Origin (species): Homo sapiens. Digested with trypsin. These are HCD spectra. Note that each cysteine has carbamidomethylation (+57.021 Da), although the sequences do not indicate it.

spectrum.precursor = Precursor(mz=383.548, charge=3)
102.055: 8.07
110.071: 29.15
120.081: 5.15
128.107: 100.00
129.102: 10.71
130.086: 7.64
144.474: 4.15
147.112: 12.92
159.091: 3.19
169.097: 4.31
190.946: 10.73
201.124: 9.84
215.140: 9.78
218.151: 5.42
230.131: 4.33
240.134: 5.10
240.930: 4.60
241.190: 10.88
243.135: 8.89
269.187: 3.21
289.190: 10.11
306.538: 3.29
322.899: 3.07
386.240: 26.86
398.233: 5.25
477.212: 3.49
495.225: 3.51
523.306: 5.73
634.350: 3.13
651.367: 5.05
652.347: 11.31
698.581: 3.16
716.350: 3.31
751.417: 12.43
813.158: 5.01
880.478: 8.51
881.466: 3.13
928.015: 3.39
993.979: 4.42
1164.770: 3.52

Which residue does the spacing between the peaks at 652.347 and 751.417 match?
The distance between the peaks is 99.070, which fits the residue mass of valine (V), 99.068.

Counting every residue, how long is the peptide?
It has 10 residues.

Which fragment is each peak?
y1 147.112, y2 218.151, y3 289.190, y4 386.240, y5 523.306, y6 652.347, y7 751.417, b2 269.187, b3 398.233, y1-H2O 129.102, y1-NH3 130.086, y2-NH3 201.124, a1 128.107, a2 241.190, int PA 169.097, int LE-CO 215.140, int PAA 240.134, int LE 243.135, int EVEH 495.225, immonium E 102.055, immonium H 110.071

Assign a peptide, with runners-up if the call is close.
[+42.0106]-LLEVEHPAAK
ID confidence: 0.99

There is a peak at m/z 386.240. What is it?
The peak at m/z 386.240 comes from y4, that is, the last 4 residues (PAAK), charge 1+.

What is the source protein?
T-complex protein 1 subunit alpha (TCP1, P17987), residues 64 to 73.